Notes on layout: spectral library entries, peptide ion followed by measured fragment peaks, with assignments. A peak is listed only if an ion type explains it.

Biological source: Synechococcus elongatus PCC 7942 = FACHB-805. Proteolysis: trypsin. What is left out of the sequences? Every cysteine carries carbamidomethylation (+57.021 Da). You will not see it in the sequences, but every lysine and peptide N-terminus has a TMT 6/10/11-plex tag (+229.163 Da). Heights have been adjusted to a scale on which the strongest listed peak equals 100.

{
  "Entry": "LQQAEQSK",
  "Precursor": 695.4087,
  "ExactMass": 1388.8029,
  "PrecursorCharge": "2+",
  "masses": [230.17, 315.26, 343.25, 376.28, 463.31, 471.31, 571.38, 591.37, 599.37, 670.41, 686.89, 720.41, 791.45, 799.45, 919.50, 1030.54, 1047.57, 1389.82],
  "heights": [100, 16, 30, 10, 14, 15, 10, 19, 22, 16, 18, 7, 24, 15, 8, 14, 14, 7],
  "assignment": ["tag ion", "a1", "b1", "y1", "y2", "b2", "a3", "y3", "b3", "b4", "parent-NH3++", "y4", "y5", "b5", "y6", "y7-NH3", "y7", "parent"]
}
Estimated probability: 99%

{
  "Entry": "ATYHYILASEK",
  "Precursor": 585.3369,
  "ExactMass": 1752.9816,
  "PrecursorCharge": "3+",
  "masses": [110.07, 136.08, 230.17, 301.13, 301.21, 351.69, 376.28, 402.26, 433.22, 489.77, 505.32, 537.32, 547.31, 565.32, 592.35, 663.39, 674.38, 702.38, 776.47, 865.44, 889.55],
  "heights": [100, 53, 48, 3, 4, 79, 20, 14, 26, 3, 8, 11, 5, 79, 25, 33, 11, 37, 27, 5, 8],
  "assignment": ["imm. H", "imm. Y", "tag ion", "int(YH)", "b1", "b4++", "y1", "b2", "b5++", "b6++", "y2", "a3", "b3-H2O", "b3", "y3", "y4", "a4", "b4", "y5", "b5", "y6"]
}
Estimated probability: 99%

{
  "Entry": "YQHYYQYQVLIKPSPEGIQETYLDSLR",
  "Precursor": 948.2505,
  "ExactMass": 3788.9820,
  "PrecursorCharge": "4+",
  "masses": [110.07, 136.08, 175.12, 230.17, 292.13, 329.68, 375.24, 393.23, 411.21, 471.35, 490.26, 492.74, 521.29, 556.77, 584.43, 603.35, 630.36, 638.30, 658.35, 683.50, 702.33, 751.87, 752.37, 766.41, 793.42, 821.41, 867.46, 984.48, 996.50, 1031.56, 1032.06, 1043.58, 1044.08, 1088.10, 1112.54, 1124.56, 1144.64, 1145.14, 1194.18, 1294.66, 1520.76, 1704.85],
  "heights": [34, 100, 29, 92, 29, 60, 50, 11, 52, 15, 9, 28, 50, 72, 20, 11, 16, 26, 78, 13, 30, 10, 11, 13, 9, 36, 21, 23, 16, 16, 24, 10, 15, 12, 14, 17, 16, 30, 11, 13, 14, 59],
  "assignment": ["imm. H", "imm. Y", "y1", "tag ion", "int(YQ)", "b3++", "y3", "b1", "b4++", "int(IK)", "y4", "b5++", "b2", "b6++", "int(LIK)", "y5", "a3", "b7++", "b3", "int(VLIK)", "b8++", "b9++", "y13-NH3++", "y6", "a4", "b4", "y7", "b5", "y8", "y16++", "y16++ iso1", "b12++", "b12++ iso1", "y17++", "b6", "y9", "y18++", "y18++ iso1", "y19++", "y11", "y13", "y15"]
}
Estimated probability: 99%

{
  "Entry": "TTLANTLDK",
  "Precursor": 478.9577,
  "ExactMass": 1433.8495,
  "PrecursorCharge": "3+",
  "masses": [230.17, 331.22, 376.28, 414.25, 432.27, 491.30, 517.36, 527.34, 545.35, 588.39, 604.39, 616.39, 702.43, 730.43, 803.48, 813.47, 831.47],
  "heights": [71, 11, 63, 7, 43, 100, 12, 7, 58, 4, 18, 48, 6, 28, 4, 7, 6],
  "assignment": ["tag ion", "b1", "y1", "b2-H2O", "b2", "y2", "a3", "b3-H2O", "b3", "a4", "y3", "b4", "a5", "b5", "a6", "b6-H2O", "b6"]
}
Estimated probability: 99%

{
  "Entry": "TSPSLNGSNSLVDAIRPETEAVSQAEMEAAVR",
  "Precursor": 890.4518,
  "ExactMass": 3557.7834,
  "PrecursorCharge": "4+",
  "masses": [143.12, 158.09, 171.11, 173.13, 175.12, 201.09, 201.12, 202.08, 216.10, 230.17, 274.19, 287.13, 331.22, 332.13, 345.22, 416.26, 418.25, 545.31, 584.32, 602.34, 676.35, 687.42, 697.41, 715.42, 805.39, 876.42, 987.45, 1004.49, 1029.52, 1087.03, 1091.52, 1136.57, 1157.56, 1190.58, 1717.81],
  "heights": [13, 10, 9, 10, 84, 12, 10, 16, 34, 61, 16, 10, 20, 9, 23, 52, 43, 37, 20, 66, 65, 28, 11, 85, 70, 100, 11, 26, 24, 26, 57, 46, 22, 9, 11],
  "assignment": ["int(AV-CO)", "y1-NH3", "int(AV)", "int(SL-CO)", "y1", "int(EA)", "int(SL)", "int(SN)", "int(SQ)", "tag ion", "y2", "int(SQA)", "b1", "int(AEM)", "y3", "y4", "b2", "y5", "b4-H2O", "b4", "y6", "a5", "b5-H2O", "b5", "y7", "y8", "y9-NH3", "y9", "y19++", "y20++", "y10", "y21++", "b10-NH3", "y11", "y16"]
}
Estimated probability: 99%